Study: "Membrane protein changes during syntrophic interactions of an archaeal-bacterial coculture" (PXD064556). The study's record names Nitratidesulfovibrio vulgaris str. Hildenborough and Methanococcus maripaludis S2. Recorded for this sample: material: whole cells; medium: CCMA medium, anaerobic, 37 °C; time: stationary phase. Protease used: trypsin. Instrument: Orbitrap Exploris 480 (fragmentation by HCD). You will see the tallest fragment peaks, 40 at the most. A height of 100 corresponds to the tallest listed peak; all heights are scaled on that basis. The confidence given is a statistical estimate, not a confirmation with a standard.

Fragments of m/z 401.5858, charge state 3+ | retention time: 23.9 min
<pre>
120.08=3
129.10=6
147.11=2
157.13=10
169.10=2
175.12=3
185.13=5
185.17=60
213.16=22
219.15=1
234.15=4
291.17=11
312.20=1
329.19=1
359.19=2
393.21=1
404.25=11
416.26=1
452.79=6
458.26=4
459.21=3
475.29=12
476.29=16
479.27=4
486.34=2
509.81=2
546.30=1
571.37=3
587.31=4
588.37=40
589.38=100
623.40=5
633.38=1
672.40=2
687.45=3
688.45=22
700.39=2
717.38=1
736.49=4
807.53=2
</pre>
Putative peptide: ALNPALHIVVR - 0.90
Modifications: none; Molecular formula: C55H95N17O13; Mass error: +5.0 ppm; Backbone bonds with an ion: 7 of 10; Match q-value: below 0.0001; Measured neutral mass: 1201.736 Da
Annotated peaks: y(1) = 175.12; y(4) = 486.34; y(5) = 623.40; y(5)++ = 312.20; y(6) = 736.49; y(7) = 807.53; y(8)++ = 452.79; y(9)++ = 509.81; b(2) = 185.13; b(7)-NH3 = 700.39; a(2) = 157.13
Looks chimeric with: LVLALGSK, 2+, precursor 400.77. Ions: y(1) = 147.11; b(2) = 213.16; y(2) = 234.15; y(3) = 291.17; y(4) = 404.25; y(5) = 475.29; y(6) = 588.37; y(7) = 687.45